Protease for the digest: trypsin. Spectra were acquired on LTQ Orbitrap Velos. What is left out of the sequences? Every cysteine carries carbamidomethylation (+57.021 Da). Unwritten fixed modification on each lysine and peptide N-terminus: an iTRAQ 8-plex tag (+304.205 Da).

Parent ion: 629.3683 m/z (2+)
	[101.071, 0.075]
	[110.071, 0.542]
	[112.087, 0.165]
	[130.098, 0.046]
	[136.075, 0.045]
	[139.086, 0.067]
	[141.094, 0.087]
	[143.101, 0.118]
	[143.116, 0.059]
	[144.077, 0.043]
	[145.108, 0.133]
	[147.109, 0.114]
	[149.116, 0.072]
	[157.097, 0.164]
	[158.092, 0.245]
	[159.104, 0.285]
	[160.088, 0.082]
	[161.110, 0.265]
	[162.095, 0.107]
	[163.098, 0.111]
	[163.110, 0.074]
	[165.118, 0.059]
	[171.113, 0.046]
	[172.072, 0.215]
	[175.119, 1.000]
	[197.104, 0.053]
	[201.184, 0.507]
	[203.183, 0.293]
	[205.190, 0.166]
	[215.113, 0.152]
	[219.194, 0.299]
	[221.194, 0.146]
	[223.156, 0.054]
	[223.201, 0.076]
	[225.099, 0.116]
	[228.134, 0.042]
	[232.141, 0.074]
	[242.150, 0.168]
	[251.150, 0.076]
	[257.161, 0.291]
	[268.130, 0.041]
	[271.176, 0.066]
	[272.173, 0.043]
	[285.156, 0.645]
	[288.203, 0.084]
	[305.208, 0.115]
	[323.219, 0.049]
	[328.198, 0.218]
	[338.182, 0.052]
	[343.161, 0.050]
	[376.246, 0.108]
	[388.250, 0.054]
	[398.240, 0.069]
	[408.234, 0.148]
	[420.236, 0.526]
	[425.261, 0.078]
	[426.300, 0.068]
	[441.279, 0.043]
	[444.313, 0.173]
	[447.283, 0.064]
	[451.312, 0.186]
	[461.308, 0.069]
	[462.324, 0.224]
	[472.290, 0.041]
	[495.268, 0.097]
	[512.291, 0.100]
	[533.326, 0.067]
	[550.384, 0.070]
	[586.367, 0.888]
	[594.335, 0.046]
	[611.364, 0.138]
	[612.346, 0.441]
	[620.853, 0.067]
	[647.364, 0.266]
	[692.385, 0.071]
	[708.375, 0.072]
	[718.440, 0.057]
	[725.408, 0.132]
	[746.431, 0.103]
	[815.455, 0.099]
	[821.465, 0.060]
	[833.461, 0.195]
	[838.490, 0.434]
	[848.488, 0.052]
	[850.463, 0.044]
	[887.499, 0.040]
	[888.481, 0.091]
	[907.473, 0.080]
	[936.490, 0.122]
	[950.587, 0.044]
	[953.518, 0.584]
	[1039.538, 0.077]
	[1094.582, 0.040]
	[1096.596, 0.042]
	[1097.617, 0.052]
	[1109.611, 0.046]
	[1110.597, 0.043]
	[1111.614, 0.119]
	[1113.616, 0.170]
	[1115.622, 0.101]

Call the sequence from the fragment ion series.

Converting the precursor at m/z 629.3683 (2+) to neutral mass gives 1256.722 Da.

y series, reading in from the C-terminus, initial value water plus a proton (19.018):
y1 175.119: +156.101 = R
y2 288.203: +113.084 = L/I
y3 425.261: +137.058 = H
y4 512.291: +87.030 = S
y5 611.364: +99.073 = V
y6 725.408: +114.044 = N
y7 838.490: +113.082 = L/I
The gap from the last y ion to the whole peptide (MH+) is 419.24, which corresponds to D with the terminal +304.21

The b ions, taken from the N-terminus, build up from a proton (1.007):
b1 420.236: +419.229 = D with the terminal +304.21
b2 533.326: +113.090 = L/I
b3 647.364: +114.038 = N
b4 746.431: +99.067 = V
b5 833.461: +87.030 = S
From the last b ion to the whole peptide (MH+, less water): 406.26 = an unassigned stretch

The peptide comes out as DINVSHLR, calculated mass 1256.714 Da. Caveat: nothing in these steps tells L from I.

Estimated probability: 99%
Fragment ions: 110.071 is H immonium, 112.087 is R-NH3 immonium, 158.092 is y1-NH3, 175.119 is y1, 271.176 is y2-NH3, 288.203 is y2, 338.182 is internal-SHL, 408.234 is y3-NH3, 420.236 is b1, 425.261 is y3, 495.268 is y4-NH3, 512.291 is y4, 533.326 is b2, 594.335 is y5-NH3, 611.364 is y5, 620.853 is precursor-NH3 2+, 647.364 is b3, 708.375 is y6-NH3, 718.440 is a4, 725.408 is y6, 746.431 is b4, 815.455 is b5-H2O, 821.465 is y7-NH3, 833.461 is b5, 838.490 is y7, 953.518 is b6-NH3